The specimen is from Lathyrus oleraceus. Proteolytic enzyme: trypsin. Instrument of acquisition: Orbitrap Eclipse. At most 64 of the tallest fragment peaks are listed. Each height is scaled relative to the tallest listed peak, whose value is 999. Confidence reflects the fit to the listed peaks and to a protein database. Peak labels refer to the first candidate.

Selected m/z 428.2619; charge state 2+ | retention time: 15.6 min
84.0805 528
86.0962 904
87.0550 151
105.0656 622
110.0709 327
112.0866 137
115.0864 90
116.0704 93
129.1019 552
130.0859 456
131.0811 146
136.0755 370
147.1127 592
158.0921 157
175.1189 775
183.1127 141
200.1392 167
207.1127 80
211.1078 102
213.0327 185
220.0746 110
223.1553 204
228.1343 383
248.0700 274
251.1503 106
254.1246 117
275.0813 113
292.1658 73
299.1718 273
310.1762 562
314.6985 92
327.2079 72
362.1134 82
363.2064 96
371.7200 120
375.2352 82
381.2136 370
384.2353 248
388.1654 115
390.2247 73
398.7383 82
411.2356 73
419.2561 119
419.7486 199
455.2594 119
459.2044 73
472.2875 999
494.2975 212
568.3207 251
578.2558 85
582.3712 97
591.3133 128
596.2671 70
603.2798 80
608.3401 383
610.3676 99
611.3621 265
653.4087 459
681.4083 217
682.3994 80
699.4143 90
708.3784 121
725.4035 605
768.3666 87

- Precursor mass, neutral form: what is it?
  The expression (m/z − 1.00728) × 2 evaluates to 854.509 Da.

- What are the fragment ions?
  m/z 472.2875: y4
m/z 86.0962: imm. L/I
m/z 175.1189: y1
m/z 725.4035: y6-NH3
m/z 653.4087: a6
m/z 228.1343: b2
m/z 611.3621: y5-NH3
m/z 568.3207: b5
m/z 384.2353: b3
m/z 681.4083: b6
m/z 419.7486: p-NH3 2+
m/z 200.1392: a2
m/z 158.0921: y1-NH3
m/z 87.0550: imm. N
m/z 112.0866: imm. R-NH3
m/z 371.7200: y6 2+
m/z 455.2594: y4-NH3
m/z 419.2561: p-H2O 2+
m/z 211.1078: b2-NH3
m/z 363.2064: y6-NH3 2+
m/z 314.6985: y5 2+
m/z 375.2352: y3

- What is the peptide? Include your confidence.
  LNRPSIR - confident, 99%
Probably mixed in: SC[Carbamidomethyl]NLAYK, charge 2, m/z 428.21; its peaks: y1 147.1127, b2 248.0700, y2 310.1762, b3 362.1134, y3 381.2136, y4 494.2975, y5 608.3401, y6 768.3666